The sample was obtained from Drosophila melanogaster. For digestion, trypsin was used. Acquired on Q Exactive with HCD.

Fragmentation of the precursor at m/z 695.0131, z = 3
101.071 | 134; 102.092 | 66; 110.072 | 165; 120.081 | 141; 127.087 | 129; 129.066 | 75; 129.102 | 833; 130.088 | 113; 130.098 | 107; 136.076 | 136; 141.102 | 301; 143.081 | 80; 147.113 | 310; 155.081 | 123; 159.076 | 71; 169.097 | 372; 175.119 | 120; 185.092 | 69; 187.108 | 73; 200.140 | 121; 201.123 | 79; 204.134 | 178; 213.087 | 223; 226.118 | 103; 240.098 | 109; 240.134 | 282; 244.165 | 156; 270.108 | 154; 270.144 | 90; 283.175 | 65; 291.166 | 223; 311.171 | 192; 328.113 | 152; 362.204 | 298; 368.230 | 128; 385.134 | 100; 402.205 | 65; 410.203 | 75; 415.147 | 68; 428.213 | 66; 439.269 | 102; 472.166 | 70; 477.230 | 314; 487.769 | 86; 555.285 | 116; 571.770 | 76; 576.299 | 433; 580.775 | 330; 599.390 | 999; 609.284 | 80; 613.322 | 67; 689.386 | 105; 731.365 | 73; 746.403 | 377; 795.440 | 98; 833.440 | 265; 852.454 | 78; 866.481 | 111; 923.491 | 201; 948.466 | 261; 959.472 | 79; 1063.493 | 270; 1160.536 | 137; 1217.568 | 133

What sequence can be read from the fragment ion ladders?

A neutral mass of 2082.017 Da follows from the precursor at m/z 695.0131 with charge 3+.

y ladder, starting at 19.018 for water plus a proton, read from the C-terminus:
y1 147.113: +128.095 = K
y2 204.134: +57.021 = G
y3 291.166: +87.032 = S
y4 362.204: +71.038 = A
y5 477.230: +115.026 = D
y6 576.299: +99.069 = V
y7 689.386: +113.087 = L/I
y8 746.403: +57.017 = G
y9 833.440: +87.037 = S
y10 948.466: +115.026 = D
y11 1063.493: +115.027 = D
y12 1160.536: +97.043 = P
y13 1217.568: +57.032 = G
From the final y ion to the whole peptide (MH+): 865.46 = an unresolved gap

b ladder (N-terminus first), start = proton (1.007):
b2 169.097: +168.090 = a gap that could be A + P
b3 240.134: +71.037 = A
b4 311.171: +71.037 = A
b5 439.269: +128.098 = K
b? 795.440: +356.171 = an unresolved gap
b? 866.481: +71.041 = A
b? 923.491: +57.010 = G

Putting the steps together: [168.090]AAK[356.171]AGPDDSGLVDASGK. This is not a full sequence. L = Leu or Ile.

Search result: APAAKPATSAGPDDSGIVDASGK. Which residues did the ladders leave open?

AP weighs 168.090, for the gap of 168.090.
PATS weighs 356.170, for the gap of 356.171.
Total: 2082.023 Da calculated, 2082.017 Da from the precursor.

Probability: 99%
Fragment annotation:
147.113	y1
204.134	y2
291.166	y3
362.204	y4
477.230	y5
576.299	y6
689.386	y7
746.403	y8
833.440	y9
948.466	y10
1063.493	y11
1160.536	y12
580.775	y12++
1217.568	y13
609.284	y13++
169.097	b2
240.134	b3
311.171	b4
439.269	b5
795.440	b9
866.481	b10
923.491	b11
129.102	y1-H2O
130.088	y1-NH3
187.108	y2-NH3
571.770	y12-H2O++
141.102	a2
283.175	a4
101.071	AG-CO internal
127.087	GP-CO internal
129.066	AG internal
143.081	AA internal
155.081	GP internal
159.076	SA internal
185.092	PD-CO internal
200.140	AK internal
213.087	PD internal
226.118	AGP internal
270.108	GPD internal
270.144	PAT internal
328.113	PDD internal
368.230	PAAK internal
385.134	GPDD internal
415.147	PDDS internal
428.213	PATSA internal
472.166	PDDSG internal